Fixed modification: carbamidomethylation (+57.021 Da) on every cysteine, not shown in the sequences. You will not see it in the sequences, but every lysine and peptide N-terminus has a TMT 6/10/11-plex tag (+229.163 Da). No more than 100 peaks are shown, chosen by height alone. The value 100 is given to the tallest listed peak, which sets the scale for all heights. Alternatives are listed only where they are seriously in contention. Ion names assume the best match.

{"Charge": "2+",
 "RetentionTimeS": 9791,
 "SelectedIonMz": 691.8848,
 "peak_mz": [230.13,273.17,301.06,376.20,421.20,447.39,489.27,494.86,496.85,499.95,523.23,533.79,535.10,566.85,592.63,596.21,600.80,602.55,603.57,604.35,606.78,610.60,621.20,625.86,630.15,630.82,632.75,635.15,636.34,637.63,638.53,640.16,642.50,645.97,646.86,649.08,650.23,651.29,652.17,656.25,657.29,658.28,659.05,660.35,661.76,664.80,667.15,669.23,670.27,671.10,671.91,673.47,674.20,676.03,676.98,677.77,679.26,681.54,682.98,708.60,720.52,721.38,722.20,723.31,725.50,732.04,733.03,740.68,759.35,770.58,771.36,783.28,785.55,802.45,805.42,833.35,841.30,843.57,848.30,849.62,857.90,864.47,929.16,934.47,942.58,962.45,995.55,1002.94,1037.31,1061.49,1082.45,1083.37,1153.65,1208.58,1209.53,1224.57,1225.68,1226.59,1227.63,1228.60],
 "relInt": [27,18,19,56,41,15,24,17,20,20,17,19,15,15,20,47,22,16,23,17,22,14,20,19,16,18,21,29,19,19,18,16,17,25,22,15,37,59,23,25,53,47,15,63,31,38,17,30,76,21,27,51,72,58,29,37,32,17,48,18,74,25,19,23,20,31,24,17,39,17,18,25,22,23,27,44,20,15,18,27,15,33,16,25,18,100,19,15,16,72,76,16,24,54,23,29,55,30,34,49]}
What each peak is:
a1	273.17
b1	301.06
y3	421.20
b3	535.10
precursor-18^2	682.98
b6	833.35
y7	848.30
b7	962.45
y8	995.55
b8	1061.49
y9	1082.45
y9 iso1	1083.37
b9	1208.58
b9 iso1	1209.53
Leading candidate: ASFGQLEVFR
Confidence: 0.99
Lower-ranked matches: none in contention
Chemical formula: C61[13C]4H100N15[15N]O17
Calculated mass: 1381.7557 Da
Precursor mass error: -0.5 ppm
Backbone bonds with an ion: 7 of 9
Source protein: AP-5 complex subunit mu-1 (Ap5m1, Q8BJ63)
Location: 373-382
Precursor neutral mass: 1381.755 Da
Order not shown by the fragments: G4-L6

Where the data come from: The origin of the sample is Mus musculus. Protein cleavage by trypsin. The measurements used Orbitrap Fusion Lumos as the mass spectrometer and CID for fragmentation. Fragments were measured at unit resolution, so match them within 0.5 m/z.